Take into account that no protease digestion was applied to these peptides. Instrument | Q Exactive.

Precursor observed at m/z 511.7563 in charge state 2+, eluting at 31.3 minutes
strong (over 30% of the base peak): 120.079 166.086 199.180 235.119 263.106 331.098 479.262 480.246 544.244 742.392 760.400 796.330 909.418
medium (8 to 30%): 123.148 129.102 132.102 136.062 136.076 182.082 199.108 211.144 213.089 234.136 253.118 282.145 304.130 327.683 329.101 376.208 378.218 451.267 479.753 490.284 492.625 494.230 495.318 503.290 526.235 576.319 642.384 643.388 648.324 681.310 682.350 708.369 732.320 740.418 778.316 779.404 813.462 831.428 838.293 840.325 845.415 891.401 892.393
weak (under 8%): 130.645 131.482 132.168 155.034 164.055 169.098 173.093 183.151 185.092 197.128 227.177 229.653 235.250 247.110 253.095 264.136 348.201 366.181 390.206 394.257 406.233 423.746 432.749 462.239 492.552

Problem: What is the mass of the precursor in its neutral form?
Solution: A neutral mass of 1021.498 Da follows from (m/z − 1.00728) × 2.

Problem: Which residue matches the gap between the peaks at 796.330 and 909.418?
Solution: Gap 113.088: leucine or isoleucine (L/I), residue mass 113.084.

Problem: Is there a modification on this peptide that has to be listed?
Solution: Modified: yes (oxidation on M9).

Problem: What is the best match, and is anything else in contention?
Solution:
1. ILDHPPSPM[Oxidation], very high, 99%

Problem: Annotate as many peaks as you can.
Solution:
m/z 185.092: internal PS
m/z 199.108: y2-CH4SO
m/z 199.180: a2
m/z 227.177: b2
m/z 235.119: internal HP
m/z 253.095: internal DH
m/z 263.106: y2
m/z 264.136: internal PPS-H2O
m/z 282.145: internal PPS
m/z 366.181: internal LDH
m/z 451.267: a4
m/z 479.262: b4
m/z 479.753: parent-CH4SO++
m/z 480.246: y5-CH4SO
m/z 526.235: y5-H2O
m/z 544.244: y5
m/z 576.319: b5
m/z 681.310: y6
m/z 742.392: b7-H2O
m/z 760.400: b7
m/z 778.316: y7-H2O
m/z 796.330: y7
m/z 845.415: y8-CH4SO
m/z 891.401: y8-H2O
m/z 909.418: y8

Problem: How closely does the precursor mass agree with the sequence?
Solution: Calculated m/z 511.7524 implies an error of +7.6 ppm.

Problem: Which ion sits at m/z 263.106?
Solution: Assignment for m/z 263.106: y2, i.e. the last 2 residues (PM), charge 1+.